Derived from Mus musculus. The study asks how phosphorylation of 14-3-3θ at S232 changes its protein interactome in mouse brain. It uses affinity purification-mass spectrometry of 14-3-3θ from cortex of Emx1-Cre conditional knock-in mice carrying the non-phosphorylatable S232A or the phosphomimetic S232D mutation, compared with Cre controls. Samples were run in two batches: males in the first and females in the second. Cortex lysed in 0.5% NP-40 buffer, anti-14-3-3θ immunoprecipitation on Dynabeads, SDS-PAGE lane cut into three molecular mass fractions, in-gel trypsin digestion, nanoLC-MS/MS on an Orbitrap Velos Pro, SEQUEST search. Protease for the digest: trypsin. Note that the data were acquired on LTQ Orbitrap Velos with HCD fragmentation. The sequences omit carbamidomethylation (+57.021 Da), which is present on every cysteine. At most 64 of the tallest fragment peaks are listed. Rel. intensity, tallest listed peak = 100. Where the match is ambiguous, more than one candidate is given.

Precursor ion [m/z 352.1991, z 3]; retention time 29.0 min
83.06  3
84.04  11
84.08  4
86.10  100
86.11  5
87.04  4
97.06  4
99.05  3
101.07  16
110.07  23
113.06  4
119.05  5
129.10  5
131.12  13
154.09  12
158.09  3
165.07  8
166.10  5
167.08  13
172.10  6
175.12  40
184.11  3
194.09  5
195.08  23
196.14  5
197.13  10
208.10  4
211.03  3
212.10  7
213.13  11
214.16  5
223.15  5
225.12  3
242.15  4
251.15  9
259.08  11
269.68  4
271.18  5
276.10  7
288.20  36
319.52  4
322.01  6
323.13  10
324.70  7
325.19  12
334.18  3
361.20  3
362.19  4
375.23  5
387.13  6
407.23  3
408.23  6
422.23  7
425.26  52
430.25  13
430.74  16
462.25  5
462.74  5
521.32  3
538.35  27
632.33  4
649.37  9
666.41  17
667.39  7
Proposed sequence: LQM[+15.9949]QLHLR
Estimated confidence: 99%
PTMs: oxidation on M3 | Monoisotopic mass: 1053.5753 Da | Mass error: +0.1 ppm | Cleavages seen: 6 of 7 | From protein: SRC kinase signaling inhibitor 1 (Srcin1, Q9QWI6) | Species: Mus musculus | Measured neutral mass: 1053.575 Da | Order not shown by the fragments: L1-Q2
Assignments: 175.12 [y1 +R], 288.20 [y2 +L], 425.26 [y3 +H], 213.13 [y3^2+], 538.35 [y4 +L], 269.68 [y4^2+], 666.41 [y5 +Q], 407.23 [y6^2+ +M[+15.9949]], 242.15 [b2 +LQ], 158.09 [y1-NH3], 271.18 [y2-NH3], 408.23 [y3-NH3], 521.32 [y4-NH3], 649.37 [y5-NH3], 325.19 [y5-NH3^2+], 375.23 [y6-CH4SO^2+], 462.74 [y7-NH3^2+], 225.12 [b2-NH3], 214.16 [a2], 223.15 [int LH-CO], 251.15 [int LH], 84.04 [immonium Q-NH3], 86.10 [immonium L/I], 101.07 [immonium Q], 110.07 [immonium H]